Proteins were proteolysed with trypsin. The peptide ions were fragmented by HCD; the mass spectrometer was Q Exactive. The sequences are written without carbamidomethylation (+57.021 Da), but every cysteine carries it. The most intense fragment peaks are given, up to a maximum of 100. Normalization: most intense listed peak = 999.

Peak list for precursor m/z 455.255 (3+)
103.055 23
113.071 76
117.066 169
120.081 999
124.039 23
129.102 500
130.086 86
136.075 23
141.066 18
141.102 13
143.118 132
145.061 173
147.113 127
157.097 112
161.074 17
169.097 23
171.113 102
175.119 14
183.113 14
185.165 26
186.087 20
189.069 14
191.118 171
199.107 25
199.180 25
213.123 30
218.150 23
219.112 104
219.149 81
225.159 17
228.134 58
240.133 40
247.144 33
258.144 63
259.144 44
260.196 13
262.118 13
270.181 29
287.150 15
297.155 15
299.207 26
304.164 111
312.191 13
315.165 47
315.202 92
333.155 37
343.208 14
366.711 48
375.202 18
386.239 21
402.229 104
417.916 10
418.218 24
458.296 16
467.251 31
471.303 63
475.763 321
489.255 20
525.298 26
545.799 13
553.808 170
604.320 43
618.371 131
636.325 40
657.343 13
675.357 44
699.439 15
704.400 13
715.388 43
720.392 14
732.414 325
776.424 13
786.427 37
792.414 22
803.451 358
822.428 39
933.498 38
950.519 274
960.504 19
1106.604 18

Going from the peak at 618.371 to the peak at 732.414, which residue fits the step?
The gap is 114.043, which matches asparagine (N), residue mass 114.043.

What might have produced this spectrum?
SGLGVFANFRPAK
Confidence: high, 99%

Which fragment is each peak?
- 117.066: a2
- 120.081: immonium F
- 129.102: y1-H2O
- 130.086: y1-NH3
- 141.102: PA-CO internal
- 143.118: GL-CO internal
- 145.061: b2
- 147.113: y1
- 157.097: GV internal
- 169.097: PA internal
- 171.113: GL internal
- 186.087: AN internal
- 191.118: FA-CO internal
- 218.150: y2
- 219.112: FA internal
- 219.149: VF-CO internal
- 228.134: GLG internal
- 240.133: b3-H2O
- 247.144: VF internal
- 258.144: b3
- 262.118: NF internal
- 270.181: LGV internal
- 297.155: b4-H2O
- 304.164: GVF internal
- 315.165: b4
- 315.202: y3
- 333.155: FAN internal
- 366.711: y6 2+
- 375.202: GVFA internal
- 402.229: y7 2+
- 418.218: NFR internal
- 467.251: y8-NH3 2+
- 471.303: y4
- 475.763: y8 2+
- 489.255: ANFR internal
- 525.298: y9 2+
- 553.808: y10 2+
- 618.371: y5
- 715.388: y6-NH3
- 732.414: y6
- 786.427: y7-NH3
- 803.451: y7
- 933.498: y8-NH3
- 950.519: y8
- 1106.604: y10

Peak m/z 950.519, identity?
m/z: 950.519 | Ion: y8 | Description: the last 8 residues (FANFRPAK), charge 1+